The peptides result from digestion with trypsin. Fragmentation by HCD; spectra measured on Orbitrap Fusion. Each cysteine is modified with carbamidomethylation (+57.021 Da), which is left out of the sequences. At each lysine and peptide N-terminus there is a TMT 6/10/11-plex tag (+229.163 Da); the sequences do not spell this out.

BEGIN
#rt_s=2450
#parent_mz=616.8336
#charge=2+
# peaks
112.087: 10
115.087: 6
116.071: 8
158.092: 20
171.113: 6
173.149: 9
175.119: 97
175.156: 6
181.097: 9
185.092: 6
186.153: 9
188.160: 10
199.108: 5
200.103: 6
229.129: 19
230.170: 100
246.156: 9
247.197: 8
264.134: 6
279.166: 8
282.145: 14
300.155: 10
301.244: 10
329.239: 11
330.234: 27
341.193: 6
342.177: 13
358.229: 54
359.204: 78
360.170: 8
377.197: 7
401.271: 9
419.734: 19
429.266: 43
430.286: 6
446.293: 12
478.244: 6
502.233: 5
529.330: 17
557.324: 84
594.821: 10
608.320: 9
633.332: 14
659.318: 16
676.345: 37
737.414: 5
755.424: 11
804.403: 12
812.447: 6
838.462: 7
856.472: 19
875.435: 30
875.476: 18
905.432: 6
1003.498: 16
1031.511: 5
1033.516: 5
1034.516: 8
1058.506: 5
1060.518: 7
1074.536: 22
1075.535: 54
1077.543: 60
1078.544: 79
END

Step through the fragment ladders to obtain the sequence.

For the precursor at m/z 616.8336 in charge state 2+, the neutral mass is 1231.653 Da.

The y ladder begins at 19.018 (water plus a proton) and is read from the C-terminus:
y1 175.119: +156.101 = R
y2 246.156: +71.037 = A
y3 377.197: +131.041 = M
y4 478.244: +101.047 = T
y6 676.345: +198.101 = a gap consistent with P + T
y7 804.403: +128.058 = Q
y8 875.435: +71.032 = A
MH+ - last y ion: 357.22 = Q with the terminal +229.16

Reading the b ions from the N-terminus, with a proton (1.007) as the start:
b1 358.229: +357.222 = Q with the terminal +229.16
b2 429.266: +71.037 = A
b3 557.324: +128.058 = Q
b5 755.424: +198.100 = a gap consistent with P + T
b6 856.472: +101.048 = T
What is left from the last b ion to MH+ less water: 358.18 = residues not identified by this step

Reading, N- to C-terminus: QAQ<198.100>TMAR (unresolved stretches are given as masses).

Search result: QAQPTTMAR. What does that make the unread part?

198.100 = PT (calculated 198.100)
Total: 1231.655 Da calculated, 1231.653 Da from the precursor.

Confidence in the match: almost certain
Ion assignments: 230.170 tag ion, 175.119 y1, 557.324 b3, 358.229 b1, 429.266 b2, 676.345 y6, 875.435 y8, 330.234 a1, 158.092 y1-NH3, 229.129 y2-NH3, 856.472 b6, 529.330 a3, 659.318 y6-NH3, 282.145 PTT-H2O internal, 804.403 y7, 755.424 b5, 112.087 imm R-NH3, 300.155 PTT internal, 246.156 y2, 181.097 PT-H2O internal, 401.271 a2, 608.320 parent-NH3++, 360.170 y3-NH3, 838.462 b6-H2O, 377.197 y3, 171.113 PT-CO internal, 200.103 AQ internal, 478.244 y4, 199.108 PT internal, 502.233 PTTMA internal, 737.414 b5-H2O